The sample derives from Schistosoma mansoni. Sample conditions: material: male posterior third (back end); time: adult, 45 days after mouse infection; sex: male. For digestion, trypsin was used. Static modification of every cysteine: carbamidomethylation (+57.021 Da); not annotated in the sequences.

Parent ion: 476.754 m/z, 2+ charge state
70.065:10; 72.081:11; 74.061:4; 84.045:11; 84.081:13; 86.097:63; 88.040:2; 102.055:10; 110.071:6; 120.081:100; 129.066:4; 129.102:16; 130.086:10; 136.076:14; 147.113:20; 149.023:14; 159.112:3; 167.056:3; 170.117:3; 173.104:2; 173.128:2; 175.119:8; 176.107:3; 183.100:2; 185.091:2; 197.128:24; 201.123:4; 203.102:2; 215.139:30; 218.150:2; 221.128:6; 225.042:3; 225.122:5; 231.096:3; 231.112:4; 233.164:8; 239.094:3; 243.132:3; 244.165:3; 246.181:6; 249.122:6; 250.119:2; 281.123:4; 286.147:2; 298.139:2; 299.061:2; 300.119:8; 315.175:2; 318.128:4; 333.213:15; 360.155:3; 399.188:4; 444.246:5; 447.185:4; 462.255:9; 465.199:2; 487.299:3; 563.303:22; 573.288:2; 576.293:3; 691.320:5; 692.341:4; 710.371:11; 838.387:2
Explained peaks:
72.081 → V immonium
74.061 → T immonium
84.045 → E-H2O immonium
84.081 → K-NH3 immonium
86.097 → L/I immonium
102.055 → a1
120.081 → F immonium
129.102 → y1-H2O
130.086 → y1-NH3
147.113 → y1
203.102 → internal TE-CO
215.139 → a2
221.128 → internal FT-CO
225.122 → b2-H2O
231.096 → internal TE
231.112 → internal FT-H2O
243.132 → b2
246.181 → y2
249.122 → internal FT
300.119 → internal TES-H2O
318.128 → internal TES
333.213 → y3
444.246 → y4-H2O
462.255 → y4
465.199 → internal FTES
563.303 → y5
710.371 → y6
Suggested sequence: ELFTESVK (prob. 99%)
Calculated mass: 951.4913 Da
Share of listed intensity explained: 70%
Cleavages seen: 6 of 7
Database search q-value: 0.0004
Measured neutral mass: 951.493 Da